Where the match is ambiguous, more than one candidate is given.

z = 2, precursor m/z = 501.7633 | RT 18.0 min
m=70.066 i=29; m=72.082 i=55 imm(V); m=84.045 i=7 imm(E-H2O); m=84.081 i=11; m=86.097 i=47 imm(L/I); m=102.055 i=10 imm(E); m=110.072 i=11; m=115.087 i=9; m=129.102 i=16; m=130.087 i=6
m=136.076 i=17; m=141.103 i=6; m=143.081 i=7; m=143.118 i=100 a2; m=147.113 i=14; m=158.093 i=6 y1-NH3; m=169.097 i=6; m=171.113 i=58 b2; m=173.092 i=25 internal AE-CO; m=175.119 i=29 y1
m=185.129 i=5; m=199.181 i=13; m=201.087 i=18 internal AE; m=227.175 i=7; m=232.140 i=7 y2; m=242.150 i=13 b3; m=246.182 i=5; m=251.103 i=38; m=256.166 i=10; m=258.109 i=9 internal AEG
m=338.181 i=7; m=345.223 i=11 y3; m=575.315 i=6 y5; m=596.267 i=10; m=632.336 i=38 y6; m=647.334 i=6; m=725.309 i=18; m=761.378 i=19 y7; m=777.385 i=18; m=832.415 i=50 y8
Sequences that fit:
1. AVAEGTELGR (99%)
PTMs: none; Mass error: -2.1 ppm; Matched intensity: 65%; Bonds covered: 7 of 9; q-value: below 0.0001; Source protein: Adenylate kinase (adk, Q1D754); Residues: 38-47; Organism: Myxococcus xanthus; Measured neutral mass: 1001.512 Da; Stretches of unproven order: A1-V2, T6-E7

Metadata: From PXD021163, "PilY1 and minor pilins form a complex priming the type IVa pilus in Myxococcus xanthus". Taxon: Myxococcus xanthus DK 1622. Sample details: strain: DK1622 derivative. Cleavage enzyme: trypsin. Source instrument: Q Exactive.